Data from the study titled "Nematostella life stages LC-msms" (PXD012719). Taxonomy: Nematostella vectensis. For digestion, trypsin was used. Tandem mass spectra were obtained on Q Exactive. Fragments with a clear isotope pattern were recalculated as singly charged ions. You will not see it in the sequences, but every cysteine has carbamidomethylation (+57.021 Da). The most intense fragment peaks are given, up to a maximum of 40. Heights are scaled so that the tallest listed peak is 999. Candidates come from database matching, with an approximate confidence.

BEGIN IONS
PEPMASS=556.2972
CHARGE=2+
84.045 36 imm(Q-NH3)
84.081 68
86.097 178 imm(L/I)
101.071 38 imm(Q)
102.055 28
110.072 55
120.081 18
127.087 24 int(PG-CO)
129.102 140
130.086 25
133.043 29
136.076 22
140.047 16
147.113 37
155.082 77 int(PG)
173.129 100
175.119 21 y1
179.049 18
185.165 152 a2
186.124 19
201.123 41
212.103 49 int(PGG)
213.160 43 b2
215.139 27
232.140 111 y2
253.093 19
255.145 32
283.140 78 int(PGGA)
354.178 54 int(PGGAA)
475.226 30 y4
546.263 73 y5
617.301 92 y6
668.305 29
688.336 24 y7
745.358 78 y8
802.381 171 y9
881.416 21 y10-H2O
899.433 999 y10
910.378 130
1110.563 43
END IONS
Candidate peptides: {"VIPGGAAAQDGR": 0.99}
Modified residues: none
Molecular formula: C46H78N16O16
Theoretical neutral mass: 1110.5782 Da
Mass error: +1.5 ppm
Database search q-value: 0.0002
Order taken from the database: V1-I2, Q9-D10